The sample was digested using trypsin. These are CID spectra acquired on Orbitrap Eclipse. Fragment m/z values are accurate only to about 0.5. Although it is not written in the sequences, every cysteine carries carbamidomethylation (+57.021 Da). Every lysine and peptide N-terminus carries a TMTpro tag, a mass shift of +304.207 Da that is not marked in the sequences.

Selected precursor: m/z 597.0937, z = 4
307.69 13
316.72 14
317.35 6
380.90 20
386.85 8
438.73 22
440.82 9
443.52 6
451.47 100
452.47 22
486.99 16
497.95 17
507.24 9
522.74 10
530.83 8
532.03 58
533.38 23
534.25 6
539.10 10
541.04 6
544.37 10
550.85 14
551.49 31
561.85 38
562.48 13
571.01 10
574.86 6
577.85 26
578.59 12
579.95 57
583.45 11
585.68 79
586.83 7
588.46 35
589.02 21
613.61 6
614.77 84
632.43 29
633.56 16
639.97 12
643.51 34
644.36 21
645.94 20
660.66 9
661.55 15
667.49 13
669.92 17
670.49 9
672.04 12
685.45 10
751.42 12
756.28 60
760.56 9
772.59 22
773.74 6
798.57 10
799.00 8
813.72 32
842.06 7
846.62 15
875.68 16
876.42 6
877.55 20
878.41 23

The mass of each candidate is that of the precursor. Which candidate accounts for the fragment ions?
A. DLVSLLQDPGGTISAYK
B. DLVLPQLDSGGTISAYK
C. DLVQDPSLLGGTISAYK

Answer: C
Matched b and y ion counts: 12 for A, 13 for B and 16 for C.

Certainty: 99%
Annotated peaks: 386.85 -> y4(2+); 443.52 -> y5(2+); 451.47 -> y1; 452.47 -> y1 M+1; 533.38 -> b2; 534.25 -> b2 M+1; 550.85 -> y8(2+); 614.77 -> y2; 632.43 -> b3; 633.56 -> b3 M+1; 643.51 -> b9(2+); 667.49 -> y3-18; 672.04 -> b10(2+); 685.45 -> y3; 756.28 -> y12(2+); 760.56 -> b4; 772.59 -> y4; 773.74 -> y4 M+1; 813.72 -> y13(2+); 842.06 -> b14-18(2+); 875.68 -> b5; 877.55 -> y14(2+) or b15-18(2+)